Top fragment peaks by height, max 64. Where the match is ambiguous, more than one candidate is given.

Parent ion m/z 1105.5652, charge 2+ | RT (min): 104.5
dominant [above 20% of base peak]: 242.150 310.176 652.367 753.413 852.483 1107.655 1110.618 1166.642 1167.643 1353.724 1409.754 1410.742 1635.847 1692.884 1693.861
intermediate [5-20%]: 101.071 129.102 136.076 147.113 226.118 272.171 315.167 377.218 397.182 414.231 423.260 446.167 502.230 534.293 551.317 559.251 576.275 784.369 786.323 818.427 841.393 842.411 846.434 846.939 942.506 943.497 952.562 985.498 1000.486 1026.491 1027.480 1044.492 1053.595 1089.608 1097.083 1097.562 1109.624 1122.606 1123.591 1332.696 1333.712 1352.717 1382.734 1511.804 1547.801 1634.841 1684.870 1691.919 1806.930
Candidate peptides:
1. GAIYNGPQGWGGTVVTTQLYK	99%
Modifications: none
Elemental formula: C101H152N26O30
Calculated mass: 2209.1168 Da
Share of listed intensity explained: 56%
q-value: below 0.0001
Measured neutral mass: 2209.116 Da
Stretches of unproven order: G1-I3, Y4-N5, P7-Q8, G12-V14
Labelled peaks: 101.07 is a2, 129.10 is y1-18, 136.08 is imm Y, 147.11 is y1, 226.12 is int(PQ), 242.15 is b3, 310.18 is y2, 315.17 is int(GGTV), 397.18 is int(NGPQ), 423.26 is y3, 502.23 is b5-17, 534.29 is y4-17, 551.32 is y4, 559.25 is b6-17, 576.28 is b6, 652.37 is y5, 753.41 is y6, 784.37 is b8-17, 841.39 is b9-17, 846.43 is y16^2+, 846.94 is y16^2+ iso1, 852.48 is y7, 1026.49 is b10-18, 1044.49 is b10, 1109.62 is y10, 1110.62 is y10 iso1, 1166.64 is y11, 1167.64 is y11 iso1, 1352.72 is y12, 1409.75 is y13, 1634.84 is y15

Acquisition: Enzyme: trypsin. Note that the data were acquired on Orbitrap Exploris 480 with HCD fragmentation.